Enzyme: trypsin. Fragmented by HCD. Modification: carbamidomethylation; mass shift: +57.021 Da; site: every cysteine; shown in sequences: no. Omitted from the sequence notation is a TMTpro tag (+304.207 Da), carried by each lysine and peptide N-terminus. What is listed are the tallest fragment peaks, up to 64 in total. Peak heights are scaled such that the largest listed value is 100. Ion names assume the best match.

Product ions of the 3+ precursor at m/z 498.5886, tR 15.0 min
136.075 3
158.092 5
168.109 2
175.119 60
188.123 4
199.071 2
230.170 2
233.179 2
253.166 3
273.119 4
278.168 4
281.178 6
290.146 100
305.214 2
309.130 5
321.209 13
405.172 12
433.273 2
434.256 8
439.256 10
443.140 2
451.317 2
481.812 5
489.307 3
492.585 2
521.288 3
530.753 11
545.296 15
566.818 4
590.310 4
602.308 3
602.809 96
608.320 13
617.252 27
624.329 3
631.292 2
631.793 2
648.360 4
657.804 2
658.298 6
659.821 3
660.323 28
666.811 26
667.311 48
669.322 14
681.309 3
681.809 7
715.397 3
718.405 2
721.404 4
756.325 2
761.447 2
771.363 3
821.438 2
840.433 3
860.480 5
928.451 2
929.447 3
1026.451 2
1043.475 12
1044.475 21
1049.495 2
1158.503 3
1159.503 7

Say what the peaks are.
y2 = 290.146 | b8^2 = 602.809 | y1 = 175.119 | b9^2 = 660.323 | y5 = 617.252 | b7^2 = 545.296 | b3 = 608.320 | y9-NH3 = 1043.475 | y3 = 405.172 | y9^2 = 530.753 | b5^2 = 439.256 | b1 = 434.256 | y5^2 = 309.130 | y1-NH3 = 158.092 | b5-NH3 = 860.480 | y2-NH3 = 273.119 | b4 = 721.404 | b3-H2O = 590.310 | b2 = 521.288 | prec-H2O^3 = 492.585 | int PDDD = 443.140 | y6-NH3 = 756.325 | cleaved tag = 305.214

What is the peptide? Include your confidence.
ESSLRPDDDR
Probability correct: 99%